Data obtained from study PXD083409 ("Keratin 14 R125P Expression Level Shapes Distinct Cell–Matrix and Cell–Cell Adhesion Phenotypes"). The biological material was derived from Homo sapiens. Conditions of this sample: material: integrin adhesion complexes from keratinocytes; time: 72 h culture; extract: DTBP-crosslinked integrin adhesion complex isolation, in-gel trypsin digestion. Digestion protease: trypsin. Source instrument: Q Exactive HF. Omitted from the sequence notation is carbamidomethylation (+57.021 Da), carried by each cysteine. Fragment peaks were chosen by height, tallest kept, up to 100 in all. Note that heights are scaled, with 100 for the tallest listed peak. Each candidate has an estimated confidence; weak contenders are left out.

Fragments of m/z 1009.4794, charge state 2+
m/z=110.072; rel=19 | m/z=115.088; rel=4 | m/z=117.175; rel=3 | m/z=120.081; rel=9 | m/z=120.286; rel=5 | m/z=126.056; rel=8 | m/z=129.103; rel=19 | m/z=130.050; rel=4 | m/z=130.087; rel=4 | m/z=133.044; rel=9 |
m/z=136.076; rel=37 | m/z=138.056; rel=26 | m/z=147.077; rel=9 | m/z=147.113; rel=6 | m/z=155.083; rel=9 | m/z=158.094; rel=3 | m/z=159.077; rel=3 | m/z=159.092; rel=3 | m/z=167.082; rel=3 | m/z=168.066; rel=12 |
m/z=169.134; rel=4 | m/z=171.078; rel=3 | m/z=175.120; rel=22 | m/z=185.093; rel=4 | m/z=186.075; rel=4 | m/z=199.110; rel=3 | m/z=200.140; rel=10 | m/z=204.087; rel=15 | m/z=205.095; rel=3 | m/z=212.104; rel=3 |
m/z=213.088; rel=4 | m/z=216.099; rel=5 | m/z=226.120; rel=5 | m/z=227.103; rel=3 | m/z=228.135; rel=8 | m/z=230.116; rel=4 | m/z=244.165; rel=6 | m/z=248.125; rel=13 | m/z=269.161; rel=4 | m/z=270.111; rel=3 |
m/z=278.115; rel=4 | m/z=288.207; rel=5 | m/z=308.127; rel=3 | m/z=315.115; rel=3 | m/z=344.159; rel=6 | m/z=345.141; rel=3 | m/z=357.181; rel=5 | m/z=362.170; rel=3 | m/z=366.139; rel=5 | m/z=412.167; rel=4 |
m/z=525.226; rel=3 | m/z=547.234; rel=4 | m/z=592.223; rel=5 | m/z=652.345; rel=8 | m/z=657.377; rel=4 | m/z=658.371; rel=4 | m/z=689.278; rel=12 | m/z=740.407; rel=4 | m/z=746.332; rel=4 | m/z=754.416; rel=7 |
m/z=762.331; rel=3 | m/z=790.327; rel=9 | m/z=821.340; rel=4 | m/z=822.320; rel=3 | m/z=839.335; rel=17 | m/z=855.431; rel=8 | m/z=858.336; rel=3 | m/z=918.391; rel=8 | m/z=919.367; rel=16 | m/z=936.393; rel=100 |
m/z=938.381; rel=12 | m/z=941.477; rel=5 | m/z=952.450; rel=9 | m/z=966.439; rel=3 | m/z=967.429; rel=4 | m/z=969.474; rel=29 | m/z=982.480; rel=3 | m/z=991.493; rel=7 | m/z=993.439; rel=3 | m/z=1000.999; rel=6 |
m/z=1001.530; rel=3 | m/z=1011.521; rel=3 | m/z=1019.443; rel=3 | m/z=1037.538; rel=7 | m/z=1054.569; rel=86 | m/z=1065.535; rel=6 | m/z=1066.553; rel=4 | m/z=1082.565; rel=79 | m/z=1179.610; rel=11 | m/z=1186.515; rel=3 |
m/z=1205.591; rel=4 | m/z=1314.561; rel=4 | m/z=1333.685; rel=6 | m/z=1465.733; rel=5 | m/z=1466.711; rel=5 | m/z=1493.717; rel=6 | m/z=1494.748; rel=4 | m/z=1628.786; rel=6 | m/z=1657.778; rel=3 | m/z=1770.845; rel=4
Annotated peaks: 130.05 = y1-NH3, 133.04 = imm. C(cam), 136.08 = imm. Y, 147.08 = y1, 155.08 = int(PG), 200.14 = a2, 216.10 = int(NT), 228.14 = b2, 230.12 = y2-H2O, 248.13 = y2, 278.12 = int(YN), 315.12 = int(PGC), 344.16 = y3-H2O, 345.14 = y3-NH3, 357.18 = b3, 362.17 = y3, 412.17 = int(PPGC), 525.23 = y4, 592.22 = int(PGCYN), 689.28 = int(PPGCYN), 740.41 = b6, 821.34 = y7-H2O, 822.32 = y7-NH3, 839.34 = y7, 855.43 = b7, 918.39 = y8-H2O, 919.37 = y8-NH3, 936.39 = y8, 941.48 = a8, 952.45 = y16 2+, 969.47 = b8, 1054.57 = a9, 1065.54 = b9-NH3, 1082.57 = b9, 1179.61 = b10, 1333.69 = b12, 1465.73 = a13, 1493.72 = b13, 1770.85 = b15
Candidate sequences:
1. NLENIRDNLPPGCYNTQ - very high, 99%
Mods: only the fixed ones | Mass error: +5.9 ppm | Matched intensity: 61% | Bonds covered: 13 of 16 | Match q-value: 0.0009 | From protein: Laminin subunit gamma-2 (LAMC2, Q13753) | Organism: Homo sapiens | Cleavage: one end was not made by the enzyme